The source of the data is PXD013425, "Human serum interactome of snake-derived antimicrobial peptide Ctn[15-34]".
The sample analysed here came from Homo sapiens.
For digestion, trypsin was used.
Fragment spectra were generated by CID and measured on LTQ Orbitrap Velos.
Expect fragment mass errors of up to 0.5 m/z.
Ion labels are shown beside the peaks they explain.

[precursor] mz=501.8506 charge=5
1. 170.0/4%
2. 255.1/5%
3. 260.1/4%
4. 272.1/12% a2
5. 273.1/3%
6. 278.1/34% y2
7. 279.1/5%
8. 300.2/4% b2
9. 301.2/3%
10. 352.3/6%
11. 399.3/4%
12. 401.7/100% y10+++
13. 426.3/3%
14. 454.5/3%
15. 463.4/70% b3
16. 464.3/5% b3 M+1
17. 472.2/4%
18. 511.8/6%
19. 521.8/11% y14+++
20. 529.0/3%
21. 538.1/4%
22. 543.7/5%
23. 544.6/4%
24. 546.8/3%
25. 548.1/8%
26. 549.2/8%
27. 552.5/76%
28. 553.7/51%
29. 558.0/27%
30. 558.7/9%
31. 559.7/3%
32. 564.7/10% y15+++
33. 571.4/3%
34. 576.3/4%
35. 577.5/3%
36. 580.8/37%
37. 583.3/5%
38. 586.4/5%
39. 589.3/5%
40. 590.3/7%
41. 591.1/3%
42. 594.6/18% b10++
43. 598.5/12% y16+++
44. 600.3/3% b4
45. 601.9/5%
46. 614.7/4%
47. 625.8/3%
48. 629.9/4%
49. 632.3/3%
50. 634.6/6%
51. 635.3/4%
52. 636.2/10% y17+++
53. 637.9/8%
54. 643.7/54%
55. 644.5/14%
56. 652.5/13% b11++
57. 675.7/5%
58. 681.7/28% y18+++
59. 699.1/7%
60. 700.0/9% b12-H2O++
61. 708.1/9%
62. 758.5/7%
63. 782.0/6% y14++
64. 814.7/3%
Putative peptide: WIYHLTEGSTDLRTEGRPDMK
Assignment confidence: secure
Molecular formula: C109H169N31O35S; Theoretical neutral mass: 2504.2118 Da; Precursor error: +1.9 ppm; Intensity explained: 43%; Bond coverage: 9 of 20; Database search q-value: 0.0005; Taxon: Homo sapiens; Observed mass: 2504.217 Da